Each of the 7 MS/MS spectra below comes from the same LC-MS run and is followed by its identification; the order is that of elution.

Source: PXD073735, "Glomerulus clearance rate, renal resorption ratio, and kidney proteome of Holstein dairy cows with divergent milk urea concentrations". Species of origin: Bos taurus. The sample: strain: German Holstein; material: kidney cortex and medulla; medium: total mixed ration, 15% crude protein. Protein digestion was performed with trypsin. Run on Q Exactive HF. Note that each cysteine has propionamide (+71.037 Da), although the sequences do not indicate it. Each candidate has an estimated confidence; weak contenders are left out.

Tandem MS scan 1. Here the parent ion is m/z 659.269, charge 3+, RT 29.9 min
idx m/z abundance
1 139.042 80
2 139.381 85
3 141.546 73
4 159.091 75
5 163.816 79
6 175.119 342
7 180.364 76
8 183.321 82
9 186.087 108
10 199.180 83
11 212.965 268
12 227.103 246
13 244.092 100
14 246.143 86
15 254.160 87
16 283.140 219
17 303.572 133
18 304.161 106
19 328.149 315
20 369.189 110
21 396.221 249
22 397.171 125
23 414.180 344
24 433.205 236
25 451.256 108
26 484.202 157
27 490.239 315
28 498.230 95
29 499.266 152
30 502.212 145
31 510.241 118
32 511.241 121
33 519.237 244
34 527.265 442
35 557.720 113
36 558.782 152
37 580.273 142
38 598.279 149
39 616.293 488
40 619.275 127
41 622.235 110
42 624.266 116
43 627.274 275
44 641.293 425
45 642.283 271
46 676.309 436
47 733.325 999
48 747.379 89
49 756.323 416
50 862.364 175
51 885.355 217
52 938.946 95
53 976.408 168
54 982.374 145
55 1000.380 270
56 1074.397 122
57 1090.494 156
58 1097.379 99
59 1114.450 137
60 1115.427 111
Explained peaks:
175.119  y1 +R
304.161  y2 +E
490.239  y3 +W
619.275  y4 +E
676.309  y5 +G
733.325  y6 +G
862.364  y7 +E
976.408  y8 +N
254.160  b2 +RP
369.189  b3 +D
498.230  b4 +E
627.274  b5 +E
756.323  b6 +E
885.355  b7 +E
1000.380  b8 +D
1114.450  b9 +N
557.720  b9^2+
622.235  b10^2+ +E
1074.397  y9-NH3
982.374  b8-H2O
244.092  internal-NE
159.091  immonium W
Call: RPDEEEEDNEGGEWER
Certainty: 99%
Molecular formula: C79H114N24O36
Monoisotopic mass: 1974.7828 Da

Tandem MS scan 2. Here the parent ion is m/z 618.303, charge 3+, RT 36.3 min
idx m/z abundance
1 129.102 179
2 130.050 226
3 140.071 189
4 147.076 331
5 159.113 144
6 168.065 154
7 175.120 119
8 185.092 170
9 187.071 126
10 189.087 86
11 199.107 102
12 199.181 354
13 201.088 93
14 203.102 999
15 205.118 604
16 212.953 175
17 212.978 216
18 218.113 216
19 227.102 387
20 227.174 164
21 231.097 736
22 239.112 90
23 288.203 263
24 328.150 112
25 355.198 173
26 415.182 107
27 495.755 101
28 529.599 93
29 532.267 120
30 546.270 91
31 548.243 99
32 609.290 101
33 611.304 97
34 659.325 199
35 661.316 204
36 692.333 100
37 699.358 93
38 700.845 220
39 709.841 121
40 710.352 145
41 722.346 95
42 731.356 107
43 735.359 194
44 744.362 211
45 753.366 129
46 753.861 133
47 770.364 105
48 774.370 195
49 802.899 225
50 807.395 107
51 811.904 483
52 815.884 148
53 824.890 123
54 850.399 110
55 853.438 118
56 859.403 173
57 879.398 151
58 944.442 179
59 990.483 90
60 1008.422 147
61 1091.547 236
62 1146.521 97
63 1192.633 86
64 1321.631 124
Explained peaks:
205.118  y2 +SV
532.267  y5 +PET
770.364  y7 +HT
811.904  y15^2+
231.097  b2 +TE
328.150  b3 +P
1321.631  b12
661.316  b12^2+
709.841  b13^2+ +P
774.370  b14^2+ +E
824.890  b15^2+ +T
802.899  y15-H2O^2+
700.845  b13-H2O^2+
815.884  b15-H2O^2+
859.403  b16-H2O^2+
203.102  a2
355.198  internal-PEK
415.182  internal-PETS
Call: TEPEKNGEVVHTPETSV
Certainty: 90%
Molecular formula: C78H125N21O31
Monoisotopic mass: 1851.8850 Da
Taxon: Bos taurus

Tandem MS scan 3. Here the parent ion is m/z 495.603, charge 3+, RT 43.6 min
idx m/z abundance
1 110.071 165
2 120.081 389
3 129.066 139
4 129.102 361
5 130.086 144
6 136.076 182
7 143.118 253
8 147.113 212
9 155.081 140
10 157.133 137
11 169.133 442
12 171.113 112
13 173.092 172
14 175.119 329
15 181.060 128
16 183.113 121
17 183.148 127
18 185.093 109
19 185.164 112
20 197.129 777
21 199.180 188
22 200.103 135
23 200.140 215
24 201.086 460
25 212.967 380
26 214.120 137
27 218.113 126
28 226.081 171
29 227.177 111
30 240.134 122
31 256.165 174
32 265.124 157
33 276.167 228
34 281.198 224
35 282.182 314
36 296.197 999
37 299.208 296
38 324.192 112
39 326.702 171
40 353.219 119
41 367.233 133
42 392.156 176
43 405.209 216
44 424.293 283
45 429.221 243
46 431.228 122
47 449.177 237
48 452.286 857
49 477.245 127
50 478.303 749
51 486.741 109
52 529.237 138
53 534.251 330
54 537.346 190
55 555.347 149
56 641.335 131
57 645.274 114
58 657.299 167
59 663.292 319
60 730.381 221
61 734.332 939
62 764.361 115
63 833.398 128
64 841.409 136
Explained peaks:
175.119  y1 +R
276.167  y2 +T
405.209  y3 +E
534.251  y4 +E
663.292  y5 +E
734.332  y6 +A
833.398  y7 +V
555.347  b5
326.702  b6^2+ +P
240.134  b2-H2O
353.219  b3-H2O
367.233  b7-H2O^2+
282.182  internal-IAP
Call: EKLIAPVAEEETR
Certainty: 99%
Molecular formula: C64H109N17O23
Monoisotopic mass: 1483.7882 Da
Taxon: Bos taurus

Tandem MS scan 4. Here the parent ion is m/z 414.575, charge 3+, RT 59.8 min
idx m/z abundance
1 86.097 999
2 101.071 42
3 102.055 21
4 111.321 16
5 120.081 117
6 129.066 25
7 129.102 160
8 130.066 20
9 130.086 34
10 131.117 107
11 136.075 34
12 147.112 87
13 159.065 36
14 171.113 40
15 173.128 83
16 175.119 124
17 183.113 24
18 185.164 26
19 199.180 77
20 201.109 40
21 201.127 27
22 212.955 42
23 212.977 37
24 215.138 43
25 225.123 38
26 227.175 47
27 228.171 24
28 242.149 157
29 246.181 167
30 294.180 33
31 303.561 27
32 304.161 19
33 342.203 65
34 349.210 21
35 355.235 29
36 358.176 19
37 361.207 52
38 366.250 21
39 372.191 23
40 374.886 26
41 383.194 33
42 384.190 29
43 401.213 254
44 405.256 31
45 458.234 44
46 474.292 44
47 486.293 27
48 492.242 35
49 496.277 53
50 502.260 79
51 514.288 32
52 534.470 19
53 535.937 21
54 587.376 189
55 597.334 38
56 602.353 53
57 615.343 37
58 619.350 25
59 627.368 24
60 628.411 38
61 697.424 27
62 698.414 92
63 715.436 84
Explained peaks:
175.119  y1 +R
304.161  y2 +E
401.213  y3 +P
201.109  y3^2+
502.260  y4 +T
615.343  y5 +L
514.288  b5
627.368  b6 +L
384.190  y3-NH3
597.334  y5-H2O
383.194  b4-H2O
496.277  b5-H2O
171.113  a2
486.293  a5
199.180  internal-IL-CO
215.138  internal-TI
227.175  internal-IL
86.097  immonium L/I
102.055  immonium E
Call: TPTTILLTPER
Certainty: 99%
Molecular formula: C55H96N14O18
Monoisotopic mass: 1240.7027 Da
Taxon: Bos taurus

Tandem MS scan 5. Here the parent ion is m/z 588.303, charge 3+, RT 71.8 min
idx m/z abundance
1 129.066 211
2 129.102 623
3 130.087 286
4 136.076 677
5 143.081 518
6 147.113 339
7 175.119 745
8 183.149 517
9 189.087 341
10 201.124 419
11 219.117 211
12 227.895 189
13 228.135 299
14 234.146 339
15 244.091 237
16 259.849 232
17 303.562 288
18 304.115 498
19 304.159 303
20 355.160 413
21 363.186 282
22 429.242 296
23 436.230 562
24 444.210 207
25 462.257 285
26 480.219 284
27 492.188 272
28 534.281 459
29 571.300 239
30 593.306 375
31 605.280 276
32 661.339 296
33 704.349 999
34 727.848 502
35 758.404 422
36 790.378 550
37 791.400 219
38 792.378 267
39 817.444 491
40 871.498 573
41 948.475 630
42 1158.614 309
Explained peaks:
147.113  y1 +K
234.146  y2 +S
363.186  y3 +E
462.257  y4 +V
704.349  y6 +NQ
817.444  y7 +L
948.475  y8 +M
1158.614  y10 +PL
189.087  b2 +ST
492.188  b5 +TSD
605.280  b6 +I
129.102  y1-H2O
130.087  y1-NH3
571.300  y10-NH3^2+
304.115  internal-TSD
444.210  internal-QVES
Call: STTSDIPLMLNQVESK
Certainty: 99%
Molecular formula: C74H127N19O28S
Monoisotopic mass: 1761.8819 Da
Taxon: Bos taurus
Probably co-isolated: HQGLPQEVLNENLLR/3 at m/z 587.32, with y1 175.119, b4 436.230, b6 661.339, b7 790.378, y7 871.498

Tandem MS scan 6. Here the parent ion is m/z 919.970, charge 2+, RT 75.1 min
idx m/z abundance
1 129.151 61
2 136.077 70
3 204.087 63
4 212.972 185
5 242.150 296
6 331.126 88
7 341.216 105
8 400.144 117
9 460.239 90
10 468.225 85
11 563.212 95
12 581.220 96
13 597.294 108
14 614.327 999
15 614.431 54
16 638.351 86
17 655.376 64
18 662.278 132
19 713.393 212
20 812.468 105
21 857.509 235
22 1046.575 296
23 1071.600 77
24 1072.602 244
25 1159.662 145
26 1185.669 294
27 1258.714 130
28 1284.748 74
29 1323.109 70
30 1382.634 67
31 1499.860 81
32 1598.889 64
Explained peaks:
614.327  y5
713.393  y6 +V
812.468  y7 +V
1046.575  y9 +SF
1159.662  y10 +I
1258.714  y11 +V
331.126  b3 +SDQ
581.220  b5 +SY
597.294  y5-NH3
400.144  b4-H2O
563.212  b5-H2O
662.278  b6-H2O
468.225  internal-PNQQ
136.077  immonium Y
Call: SDQSYVISFVVPNQQK
Certainty: 90%
Molecular formula: C82H127N21O27
Monoisotopic mass: 1837.9210 Da
Taxon: Bos taurus
Probably co-isolated: LQVTNVLSQPLTQATVK/2 at m/z 920.53, with b2 242.150, b3 341.216, b6 655.376, y8 857.509, y10 1072.602, y12 1284.748

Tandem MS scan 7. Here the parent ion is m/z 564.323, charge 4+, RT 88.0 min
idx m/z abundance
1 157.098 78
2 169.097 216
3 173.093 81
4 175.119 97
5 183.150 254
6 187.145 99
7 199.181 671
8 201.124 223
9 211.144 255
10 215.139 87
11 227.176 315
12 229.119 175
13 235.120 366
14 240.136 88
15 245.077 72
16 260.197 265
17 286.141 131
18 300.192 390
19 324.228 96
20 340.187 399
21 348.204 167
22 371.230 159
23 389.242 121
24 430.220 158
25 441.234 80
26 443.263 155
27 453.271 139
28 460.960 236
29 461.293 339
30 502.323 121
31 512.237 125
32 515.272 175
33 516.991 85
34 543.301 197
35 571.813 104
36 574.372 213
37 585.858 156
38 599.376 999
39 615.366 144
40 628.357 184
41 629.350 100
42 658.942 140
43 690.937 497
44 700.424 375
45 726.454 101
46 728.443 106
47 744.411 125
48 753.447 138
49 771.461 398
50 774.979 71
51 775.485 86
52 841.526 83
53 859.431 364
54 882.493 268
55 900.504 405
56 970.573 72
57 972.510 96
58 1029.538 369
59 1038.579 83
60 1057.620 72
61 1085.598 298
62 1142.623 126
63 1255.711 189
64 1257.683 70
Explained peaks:
260.197  y2 +LK
389.242  y3 +E
502.323  y4 +L
599.376  y5 +P
300.192  y5^2+
700.424  y6 +T
771.461  y7 +A
900.504  y8 +E
227.176  b2 +IL
324.228  b3 +P
461.293  b4 +H
574.372  b5 +L
728.443  b7 +PG
841.526  b8 +L
970.573  b9 +E
1085.598  b10 +D
543.301  b10^2+
1255.711  b12 +LG
628.357  b12^2+
371.230  y3-H2O
753.447  y7-H2O
882.493  y8-H2O
1038.579  y10-H2O
199.181  a2
157.098  internal-GV
173.093  internal-AT
183.150  internal-LP-CO
201.124  internal-DL-CO
211.144  internal-LP
229.119  internal-DL
235.120  internal-PH
245.077  internal-ED
286.141  internal-DLG
340.187  internal-PLE
348.204  internal-LPH
441.234  internal-TPLE
453.271  internal-PLEL
512.237  internal-PGLED
615.366  internal-PHLPGL
Call: ILPHLPGLEDLGVEATPLELK
Certainty: 99%
Molecular formula: C104H172N24O31
Monoisotopic mass: 2253.2620 Da
Taxon: Bos taurus